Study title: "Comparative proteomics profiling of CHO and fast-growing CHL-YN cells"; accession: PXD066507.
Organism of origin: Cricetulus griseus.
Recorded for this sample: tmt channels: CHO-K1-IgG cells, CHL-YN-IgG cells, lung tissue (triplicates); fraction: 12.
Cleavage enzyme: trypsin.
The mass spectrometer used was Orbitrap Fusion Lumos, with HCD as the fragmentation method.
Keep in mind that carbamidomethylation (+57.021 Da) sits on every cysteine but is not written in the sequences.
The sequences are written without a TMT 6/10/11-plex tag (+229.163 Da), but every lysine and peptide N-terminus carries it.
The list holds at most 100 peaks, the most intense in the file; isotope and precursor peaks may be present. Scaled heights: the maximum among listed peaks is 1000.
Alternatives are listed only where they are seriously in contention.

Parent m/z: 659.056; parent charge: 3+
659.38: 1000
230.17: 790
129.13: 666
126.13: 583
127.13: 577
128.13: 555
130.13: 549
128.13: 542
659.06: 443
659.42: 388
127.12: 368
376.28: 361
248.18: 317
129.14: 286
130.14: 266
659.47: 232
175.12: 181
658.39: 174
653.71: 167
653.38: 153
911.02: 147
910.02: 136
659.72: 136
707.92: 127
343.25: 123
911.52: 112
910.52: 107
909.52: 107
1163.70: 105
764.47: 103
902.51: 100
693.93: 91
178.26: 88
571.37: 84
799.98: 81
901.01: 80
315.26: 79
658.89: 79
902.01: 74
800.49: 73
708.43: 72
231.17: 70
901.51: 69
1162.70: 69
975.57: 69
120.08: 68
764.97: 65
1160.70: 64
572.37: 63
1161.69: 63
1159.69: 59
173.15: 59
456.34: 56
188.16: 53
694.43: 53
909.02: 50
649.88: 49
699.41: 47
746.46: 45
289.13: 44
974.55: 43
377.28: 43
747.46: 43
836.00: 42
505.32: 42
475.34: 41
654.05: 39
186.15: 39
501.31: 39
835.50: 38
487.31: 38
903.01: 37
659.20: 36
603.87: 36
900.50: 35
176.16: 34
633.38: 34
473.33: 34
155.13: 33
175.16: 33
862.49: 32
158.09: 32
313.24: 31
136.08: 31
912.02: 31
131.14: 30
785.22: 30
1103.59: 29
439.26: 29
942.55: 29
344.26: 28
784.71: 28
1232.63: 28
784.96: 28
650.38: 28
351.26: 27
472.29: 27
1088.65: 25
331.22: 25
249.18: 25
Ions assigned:
126.13  reporter ion
127.12  reporter ion
127.13  reporter ion
128.13  reporter ion
128.13  reporter ion
129.13  reporter ion
129.14  reporter ion
130.13  reporter ion
130.14  reporter ion
131.14  reporter ion
158.09  y1-NH3
175.12  y1
230.17  whole tag
231.17  whole tag iso1
289.13  y2-NH3
501.31  b4(2+)
649.88  b7-NH3(2+)
650.38  b7-NH3(2+) iso1
653.38  prec-NH3(3+)
653.71  prec-NH3(3+) iso1
654.05  prec-NH3(3+) iso2
659.06  prec(3+)
699.41  b8-NH3(2+)
707.92  b8(2+)
708.43  b8(2+) iso1
764.47  b9(2+)
764.97  b9(2+) iso1
799.98  b10(2+)
800.49  b10(2+) iso1
835.50  b11(2+)
836.00  b11(2+) iso1
1103.59  y10
1232.63  y11
Proposed peptides: {"KREELSNVLAAMR": "high"}
Modifications: only the fixed ones
Matched intensity: 54%
Cleavages seen: 8 of 12
From protein: 60S ribosomal protein L36 (LOC103160498, A0A3L7HL02)
Residues: 86-98
Order not shown by the fragments: K1-R2, L5-V8